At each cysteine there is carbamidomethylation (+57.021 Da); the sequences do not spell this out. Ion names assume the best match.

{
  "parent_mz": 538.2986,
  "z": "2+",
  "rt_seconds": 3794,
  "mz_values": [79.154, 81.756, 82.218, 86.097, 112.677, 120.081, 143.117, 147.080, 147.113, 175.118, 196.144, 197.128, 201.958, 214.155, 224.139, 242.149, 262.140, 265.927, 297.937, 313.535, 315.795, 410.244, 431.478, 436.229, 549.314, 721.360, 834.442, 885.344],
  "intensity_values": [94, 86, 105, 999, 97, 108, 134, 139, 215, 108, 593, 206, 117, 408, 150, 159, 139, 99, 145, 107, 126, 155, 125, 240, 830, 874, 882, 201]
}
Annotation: y1 +R 175.118 | y3 +FN 436.229 | y4 +L 549.314 | y6 +GD 721.360 | y7 +L 834.442 | b2 +QI 242.149 | b2-H2O 224.139 | a2 214.155 | imm(L/I) 86.097 | imm(F) 120.081
Ranking:
  QILGDLFNR, probability 0.99
Modified residues: none
Mass error: +0.4 ppm
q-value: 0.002
Organism: Paramecium tetraurelia
Measured neutral mass: 1074.583 Da

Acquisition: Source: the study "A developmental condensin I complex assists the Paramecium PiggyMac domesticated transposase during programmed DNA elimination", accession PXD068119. Sample organism: Paramecium tetraurelia. For digestion, trypsin was used. Instrument of acquisition: timsTOF Pro 2.